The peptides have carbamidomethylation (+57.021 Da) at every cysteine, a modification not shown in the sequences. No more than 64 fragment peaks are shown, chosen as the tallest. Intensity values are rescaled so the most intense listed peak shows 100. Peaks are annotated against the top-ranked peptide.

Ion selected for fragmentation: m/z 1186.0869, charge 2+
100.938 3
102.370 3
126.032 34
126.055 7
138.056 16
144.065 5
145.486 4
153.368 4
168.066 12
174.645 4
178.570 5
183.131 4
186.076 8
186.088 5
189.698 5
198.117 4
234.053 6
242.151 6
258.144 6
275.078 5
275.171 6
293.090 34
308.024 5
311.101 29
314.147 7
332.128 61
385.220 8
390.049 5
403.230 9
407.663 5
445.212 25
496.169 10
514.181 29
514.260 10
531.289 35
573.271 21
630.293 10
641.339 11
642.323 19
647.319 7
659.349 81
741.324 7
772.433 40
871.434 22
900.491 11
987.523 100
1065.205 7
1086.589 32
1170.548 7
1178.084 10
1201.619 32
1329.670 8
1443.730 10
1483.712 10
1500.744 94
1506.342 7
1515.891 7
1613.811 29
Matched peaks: 275.171 (y2); 403.230 (y3); 531.289 (y4); 659.349 (y5); 772.433 (y6); 900.491 (y7); 987.523 (y8); 1086.589 (y9); 1201.619 (y10); 1329.670 (y11); 1443.730 (y12); 1500.744 (y13); 332.128 (b3); 445.212 (b4); 573.271 (b5); 630.293 (b6); 871.434 (b8); 1170.548 (b11); 258.144 (y2-NH3); 385.220 (y3-H2O); 514.260 (y4-NH3); 642.323 (y5-NH3); 1483.712 (y13-NH3); 741.324 (b7-NH3); 186.088 (internal-QG); 242.151 (internal-LQ); 314.147 (internal-QGQ)
Proposed sequence: MAELQGQLGNQDVSQIQQQQK, probability 99%
PTMs: none
Calculated monoisotopic mass: 2370.1598 Da
Bonds covered: 16 of 20
Protein match: Programmed cell death protein 5 (A0A913YXF1)
Position in protein: 14-34
Observed mass: 2370.159 Da
Stretches of unproven order: M1-E3, Q7-L8, Q20-K21

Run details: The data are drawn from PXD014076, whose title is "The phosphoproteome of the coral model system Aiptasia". Sampled organism(s): Exaiptasia diaphana. Phosphoproteomics of the sea anemone Aiptasia comparing aposymbiotic (symbiont-free) and symbiotic anemones. Recorded for this sample: material: whole anemones; extract: TiO2 phosphopeptide enrichment after high pH fractionation. The protease here was trypsin. Fragment m/z values are singly charged equivalents where a charge could be assigned, and as recorded otherwise.